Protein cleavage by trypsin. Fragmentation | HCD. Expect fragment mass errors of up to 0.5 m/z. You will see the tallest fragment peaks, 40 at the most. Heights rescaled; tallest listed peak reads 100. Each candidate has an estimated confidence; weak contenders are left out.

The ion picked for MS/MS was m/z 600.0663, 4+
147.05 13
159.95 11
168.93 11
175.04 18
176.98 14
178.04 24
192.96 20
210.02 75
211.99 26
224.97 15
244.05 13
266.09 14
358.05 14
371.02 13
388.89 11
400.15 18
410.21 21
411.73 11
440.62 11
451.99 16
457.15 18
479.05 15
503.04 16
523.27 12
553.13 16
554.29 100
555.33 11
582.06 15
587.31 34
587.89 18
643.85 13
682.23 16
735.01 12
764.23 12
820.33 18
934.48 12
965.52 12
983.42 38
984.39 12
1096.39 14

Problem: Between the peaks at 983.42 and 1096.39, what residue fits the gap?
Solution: Peak-to-peak difference 112.97; matches leucine or isoleucine (L/I), residue mass 113.08.

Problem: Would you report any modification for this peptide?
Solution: Nope.

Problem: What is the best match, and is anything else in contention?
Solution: {"SGVLFHSSPALQPAADHKPGPGAR": "99%"}

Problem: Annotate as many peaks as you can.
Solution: {"y(1)": 175.04, "y(4)": 400.15, "y(5)": 457.15, "y(6)": 554.29, "y(7)": 682.23, "y(8)++": 410.21, "y(9)": 934.48, "y(12)++": 587.31, "b(3)": 244.05, "b(10)": 983.42, "b(11)": 1096.39, "y(6) iso1": 555.33, "b(10) iso1": 984.39}

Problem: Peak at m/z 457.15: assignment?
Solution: The annotation at m/z 457.15 is y(5), which stands for the last 5 residues (GPGAR), charge 1+.

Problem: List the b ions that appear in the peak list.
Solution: b3, b10 and b11.

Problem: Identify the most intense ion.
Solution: You are looking at y(6) at m/z 554.29, which corresponds to the last 6 residues (PGPGAR), charge 1+.